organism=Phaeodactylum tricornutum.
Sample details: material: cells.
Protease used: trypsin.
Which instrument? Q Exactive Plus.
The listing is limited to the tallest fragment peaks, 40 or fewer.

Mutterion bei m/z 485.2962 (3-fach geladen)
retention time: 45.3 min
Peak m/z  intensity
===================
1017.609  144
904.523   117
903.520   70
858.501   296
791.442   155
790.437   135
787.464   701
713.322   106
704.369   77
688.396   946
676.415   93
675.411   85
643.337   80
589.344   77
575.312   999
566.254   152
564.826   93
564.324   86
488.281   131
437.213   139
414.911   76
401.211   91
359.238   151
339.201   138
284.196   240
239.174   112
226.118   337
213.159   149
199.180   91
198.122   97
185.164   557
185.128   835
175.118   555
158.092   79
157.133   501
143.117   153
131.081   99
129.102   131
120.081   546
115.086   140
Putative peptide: VLPQLIDASTLKR
Confidence: probable
Mods: none
Elemental formula: C65H116N18O19
Error: +0.2 ppm
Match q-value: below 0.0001
Source protein: Isopropylmalate dehydrogenase-like domain-containing protein (PTTT1_LOCUS8286, A0A8J9S3R3)
Location: 154-166
Taxon: Phaeodactylum tricornutum
Stretches of unproven order: V1-L2, P3-L5, A8-K12
Assigned peaks: 158.092 y1-NH3, 175.118 y1, 185.164 a2, 213.159 b2, 564.324 y10-NH3++, 564.826 y10-NH3++ isotope, 675.411 y6, 790.437 y7, 903.520 y8
Likely also present: KSQLGEVFEFDR, 3+, precursor 485.58. Ions: 437.213 y3, 566.254 y4, 643.337 b6, 713.322 y5